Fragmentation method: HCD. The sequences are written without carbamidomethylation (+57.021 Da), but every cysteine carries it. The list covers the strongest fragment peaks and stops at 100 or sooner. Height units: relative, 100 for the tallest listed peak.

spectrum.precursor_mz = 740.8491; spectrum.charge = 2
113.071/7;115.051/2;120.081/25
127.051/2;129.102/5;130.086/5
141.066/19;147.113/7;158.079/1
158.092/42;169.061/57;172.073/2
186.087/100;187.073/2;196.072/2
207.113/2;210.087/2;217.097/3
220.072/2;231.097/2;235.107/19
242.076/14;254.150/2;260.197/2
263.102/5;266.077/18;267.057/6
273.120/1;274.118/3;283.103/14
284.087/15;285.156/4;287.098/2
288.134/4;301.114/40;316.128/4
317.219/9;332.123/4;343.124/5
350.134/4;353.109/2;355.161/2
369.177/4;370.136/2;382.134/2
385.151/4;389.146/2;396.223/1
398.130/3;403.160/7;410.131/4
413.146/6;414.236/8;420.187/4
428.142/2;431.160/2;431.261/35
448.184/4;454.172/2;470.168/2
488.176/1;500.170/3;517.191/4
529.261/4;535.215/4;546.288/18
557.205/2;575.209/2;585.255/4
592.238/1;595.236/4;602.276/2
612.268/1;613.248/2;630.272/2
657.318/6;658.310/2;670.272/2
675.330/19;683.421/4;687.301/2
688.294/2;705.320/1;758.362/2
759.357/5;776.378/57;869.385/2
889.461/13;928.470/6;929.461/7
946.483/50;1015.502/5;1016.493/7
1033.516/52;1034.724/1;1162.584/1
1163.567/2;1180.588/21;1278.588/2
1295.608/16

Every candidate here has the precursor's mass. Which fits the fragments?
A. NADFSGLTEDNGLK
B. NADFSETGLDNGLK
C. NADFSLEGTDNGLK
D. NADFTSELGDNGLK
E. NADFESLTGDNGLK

Answer: A (NADFSGLTEDNGLK). Totals of matched b and y ions: 18 for A, 13 for B, 13 for C, 11 for D and 11 for E.

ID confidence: very high, 99%
Matched peaks:
ion	m/z
F immonium	120.08
y1-H2O	129.10
y1-NH3	130.09
y1	147.11
a2	158.09
b2-NH3	169.06
internal NG	172.07
b2	186.09
internal AD	187.07
internal FS-CO	207.11
internal FS-H2O	217.10
internal TE	231.10
internal FS	235.11
y2	260.20
internal DF	263.10
a3	273.12
b3-H2O	283.10
b3-NH3	284.09
internal NGL	285.16
internal DNG	287.10
b3	301.11
y3	317.22
internal DFS-H2O	332.12
internal DFS	350.13
y4-NH3	414.24
a4	420.19
b4-NH3	431.16
y4	431.26
b4	448.18
y5-NH3	529.26
b5	535.22
y5	546.29
b6-NH3	575.21
b6	592.24
y6-H2O	657.32
y6-NH3	658.31
y6	675.33
b7-NH3	688.29
b7	705.32
y7-H2O	758.36
y7-NH3	759.36
y7	776.38
y8	889.46
y9-H2O	928.47
y9-NH3	929.46
y9	946.48
y10-H2O	1015.50
y10-NH3	1016.49
y10	1033.52
y11-NH3	1163.57
y11	1180.59
y12-NH3	1278.59
y12	1295.61